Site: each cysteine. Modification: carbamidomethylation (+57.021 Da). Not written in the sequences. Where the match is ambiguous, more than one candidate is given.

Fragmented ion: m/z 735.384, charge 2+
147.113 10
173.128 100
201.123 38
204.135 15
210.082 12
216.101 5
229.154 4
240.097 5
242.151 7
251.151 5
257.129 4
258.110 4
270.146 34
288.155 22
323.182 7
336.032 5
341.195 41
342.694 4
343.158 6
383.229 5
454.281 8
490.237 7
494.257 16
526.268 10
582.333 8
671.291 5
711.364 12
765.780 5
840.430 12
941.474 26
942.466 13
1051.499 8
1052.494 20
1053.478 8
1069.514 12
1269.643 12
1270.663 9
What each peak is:
m/z 147.113: y1+
m/z 173.128: a2+
m/z 201.123: b2+
m/z 204.135: y2+
m/z 240.097: int EQ-H2O
m/z 242.151: int IQ
m/z 251.151: int IH
m/z 258.110: int EQ
m/z 270.146: b3-H2O+
m/z 288.155: b3+
m/z 323.182: y3-H2O+
m/z 341.195: y3+
m/z 383.229: b4-H2O+
m/z 454.281: y4+
m/z 526.268: y9-H2O++
m/z 582.333: y5+
m/z 840.430: y7+
m/z 941.474: y8+
m/z 1051.499: y9-H2O+
m/z 1052.494: y9-NH3+
m/z 1069.514: y9+
m/z 1269.643: y11+
Proposed peptide: SISIQTEEQIHGK
Assignment confidence: near certain
Modified residues: none; Formula: C62H104N18O23; Monoisotopic mass: 1468.7522 Da; Share of listed intensity explained: 78%; Backbone bonds with an ion: 10 of 12; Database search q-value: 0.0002; Precursor neutral mass: 1468.753 Da; Termini: one end was not made by the enzyme; Order not fixed by the main ion series: S1-I2

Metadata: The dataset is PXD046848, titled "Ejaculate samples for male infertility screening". Sample: Homo sapiens. Proteins were digested with trypsin. Run on Q Exactive HF.